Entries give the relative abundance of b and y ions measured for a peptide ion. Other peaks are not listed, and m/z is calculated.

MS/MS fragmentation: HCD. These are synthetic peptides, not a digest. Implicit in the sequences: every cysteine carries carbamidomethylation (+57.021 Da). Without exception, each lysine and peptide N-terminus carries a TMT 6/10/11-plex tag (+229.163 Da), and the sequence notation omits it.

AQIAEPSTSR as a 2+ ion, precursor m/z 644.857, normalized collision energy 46
-----
    175.119	56% (y1)
    262.151	13% (y2)
    301.207	59% (b1)
    363.199	7% (y3)
    429.266	100% (b2)
    450.231	3% (y4)
    542.350	55% (b3)
    547.283	80% (y5)
    613.387	51% (b4)
    676.326	5% (y6)
    742.430	38% (b5)
    747.363	10% (y7)
    839.482	2% (b6)
    860.447	6% (y8)
    926.514	1% (b7)
    988.506	5% (y9)
-----

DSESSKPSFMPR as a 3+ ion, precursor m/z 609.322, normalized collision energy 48
-----
    175.119	80% (y1)
    272.172	92% (y2)
    345.197	100% (b1)
    403.212	26% (y3)
    432.229	43% (b2)
    546.800	87% (b6^2+)
    550.281	20% (y4)
    561.272	69% (b3)
    589.831	5% (y8^2+)
    595.327	7% (b7^2+)
    637.313	13% (y5)
    638.843	34% (b8^2+)
    648.304	46% (b4)
    712.377	8% (b9^2+)
    734.365	93% (y6)
    741.385	5% (y11^2+)
-----

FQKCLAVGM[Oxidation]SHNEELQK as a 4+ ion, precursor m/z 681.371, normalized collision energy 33
-----
    252.671	2% (y2^2+)
    309.213	3% (y3^2+)
    376.276	61% (y1)
    377.239	4% (b1)
    431.781	5% (b3^2+)
    495.277	3% (y6^2+)
    504.334	88% (y2)
    511.797	9% (b4^2+)
    563.806	20% (y7^2+)
    568.339	20% (b5^2+)
    578.646	22% (b11^3+)
    603.857	26% (b6^2+)
    607.322	33% (y8^2+)
    616.660	77% (b12^3+)
    617.418	78% (y3)
    653.391	32% (b7^2+)
    659.674	88% (b13^3+)
    702.689	100% (b14^3+)
    709.351	4% (y10^2+)
    740.062	3% (y15^3+)
    740.383	31% (b15^3+)
    746.461	55% (y4)
    755.420	18% (b9^2+)
    782.749	3% (y16^3+)
    783.069	11% (b16^3+)
    794.404	5% (y12^2+)
    798.936	23% (b10^2+)
    867.465	9% (b11^2+)
    875.504	37% (y5)
    989.547	30% (y6)
-----

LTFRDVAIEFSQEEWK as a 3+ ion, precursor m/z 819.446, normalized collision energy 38
-----
    281.681	2% (y2^2+)
    343.254	36% (b1)
    374.239	8% (b4^2+)
    376.276	100% (y1)
    431.753	50% (b5^2+)
    444.302	9% (b2)
    481.287	11% (b6^2+)
    516.806	36% (b7^2+)
    562.355	94% (y2)
    573.348	29% (b8^2+)
    591.370	8% (b3)
    637.869	92% (b9^2+)
    691.398	54% (y3)
    711.403	35% (b10^2+)
    754.919	29% (b11^2+)
    818.948	48% (b12^2+)
    820.440	59% (y4)
    862.498	11% (b5)
    883.470	26% (b13^2+)
    947.991	23% (b14^2+)
    948.499	37% (y5)
    961.567	4% (b6)
    1032.604	12% (b7)
    1035.531	25% (y6)
    1041.031	4% (b15^2+)
    1057.541	9% (y15^2+)
    1145.688	8% (b8)
    1182.599	15% (y7)
    1274.731	16% (b9)
    1311.642	6% (y8)
    1421.799	4% (b10)
    1508.831	4% (b11)
-----

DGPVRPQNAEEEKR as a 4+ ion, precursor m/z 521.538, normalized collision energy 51
-----
    175.119	40% (y1)
    178.130	2% (y2^3+)
    266.692	20% (y2^2+)
    331.213	5% (y3^2+)
    345.197	38% (b1)
    377.724	6% (b5^2+)
    395.735	6% (y4^2+)
    402.219	100% (b2)
    426.250	1% (b6^2+)
    460.256	1% (y5^2+)
    490.280	10% (b7^2+)
    495.775	2% (y6^2+)
    499.271	11% (b3)
    532.377	3% (y2)
    547.301	13% (b8^2+)
    552.796	3% (y7^2+)
    561.311	1% (y12^3+)
    580.318	4% (y13^3+)
    582.820	4% (b9^2+)
    598.340	16% (b4)
    616.825	2% (y8^2+)
    647.341	7% (b10^2+)
    661.419	2% (y3)
    665.352	10% (y9^2+)
    711.862	3% (b11^2+)
    776.384	2% (b12^2+)
    790.462	1% (y4)
    990.542	2% (y6)
    1104.585	2% (y7)
-----